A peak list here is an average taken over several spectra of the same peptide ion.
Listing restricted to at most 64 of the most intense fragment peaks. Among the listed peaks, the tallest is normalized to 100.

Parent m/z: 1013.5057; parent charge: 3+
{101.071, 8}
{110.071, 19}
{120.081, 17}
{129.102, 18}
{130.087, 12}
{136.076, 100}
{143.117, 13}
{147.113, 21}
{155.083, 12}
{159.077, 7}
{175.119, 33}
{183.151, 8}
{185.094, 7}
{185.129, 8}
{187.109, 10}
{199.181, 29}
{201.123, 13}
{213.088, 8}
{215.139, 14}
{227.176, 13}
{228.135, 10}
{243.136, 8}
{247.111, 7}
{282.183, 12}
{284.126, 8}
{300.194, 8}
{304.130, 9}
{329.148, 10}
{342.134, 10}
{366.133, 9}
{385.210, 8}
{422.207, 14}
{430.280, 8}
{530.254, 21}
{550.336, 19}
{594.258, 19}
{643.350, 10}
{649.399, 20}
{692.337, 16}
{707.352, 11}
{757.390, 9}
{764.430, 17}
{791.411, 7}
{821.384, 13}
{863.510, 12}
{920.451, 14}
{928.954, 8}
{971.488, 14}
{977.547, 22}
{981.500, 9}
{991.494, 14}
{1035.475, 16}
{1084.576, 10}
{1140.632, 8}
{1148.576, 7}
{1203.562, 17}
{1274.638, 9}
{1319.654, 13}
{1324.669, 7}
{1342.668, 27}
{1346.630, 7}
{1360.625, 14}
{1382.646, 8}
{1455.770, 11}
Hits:
- VSLIHVDVNYSDLYTGLIDVN[+0.9840]LGDM[+15.9949]QK (prob. 65%)
- VSLIHVDVN[+0.9840]YSDLYTGLIDVNLGDM[+15.9949]QK (prob. 30%)
Positional isomers that this scan does not fully resolve.
Protein match: Universal stress protein A (uspA, P0AED0)
Ions assigned under the best match:
147.11	y_1
422.21	y_3
594.26	y_5
707.35	y_6
1319.65	y_12
187.11	b_2
300.19	b_3
550.34	b_5
649.40	b_6
764.43	b_7
863.51	b_8
977.55	b_9
1140.63	b_10
1342.67	b_12
1455.77	b_13
1382.65	b_25^2+
129.10	y_1-18
130.09	y_1-17
530.25	y_5-64
643.35	y_6-64
282.18	b_3-18
1324.67	b_12-18
159.08	internal TG
199.18	internal LI-28
201.12	internal SL
227.18	internal LI
329.15	internal DVN
366.13	internal YSD
385.21	internal VN[+0.9840]LG
101.07	imm. Q
110.07	imm. H
136.08	imm. Y

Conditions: Organism: Escherichia coli. Fragmentation technique: HCD.